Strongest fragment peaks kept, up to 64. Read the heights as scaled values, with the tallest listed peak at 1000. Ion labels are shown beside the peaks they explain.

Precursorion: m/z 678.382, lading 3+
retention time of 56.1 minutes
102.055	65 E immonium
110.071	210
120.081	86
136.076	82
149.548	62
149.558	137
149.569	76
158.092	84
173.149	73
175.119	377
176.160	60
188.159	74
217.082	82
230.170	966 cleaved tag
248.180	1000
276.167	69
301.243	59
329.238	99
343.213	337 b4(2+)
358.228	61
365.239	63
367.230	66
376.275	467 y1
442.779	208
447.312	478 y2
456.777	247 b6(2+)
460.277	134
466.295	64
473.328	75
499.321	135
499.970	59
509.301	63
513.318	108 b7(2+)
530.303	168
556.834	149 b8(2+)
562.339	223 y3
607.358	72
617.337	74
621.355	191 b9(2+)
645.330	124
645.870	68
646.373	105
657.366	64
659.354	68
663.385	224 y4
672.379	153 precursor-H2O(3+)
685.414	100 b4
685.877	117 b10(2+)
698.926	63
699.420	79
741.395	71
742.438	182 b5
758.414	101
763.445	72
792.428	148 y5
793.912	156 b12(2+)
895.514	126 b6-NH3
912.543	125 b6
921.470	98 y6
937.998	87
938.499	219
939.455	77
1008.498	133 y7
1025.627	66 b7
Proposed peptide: (tmt)-IRADGK(ac)ISEETDAK(tmt) (probable, 90%)
Formula: C81[13C]8H151N21[15N]2O30 | Calculated monoisotopic mass: 2032.1206 Da | Bond coverage: 10 of 13 | Order not shown by the fragments: I1-D4

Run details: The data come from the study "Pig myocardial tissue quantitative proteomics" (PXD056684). Sample: Sus scrofa domesticus. The sample: strain: Large White; material: myocardial tissue. Cleaved with trypsin. Precursors were fragmented using HCD; instrument: Orbitrap Fusion.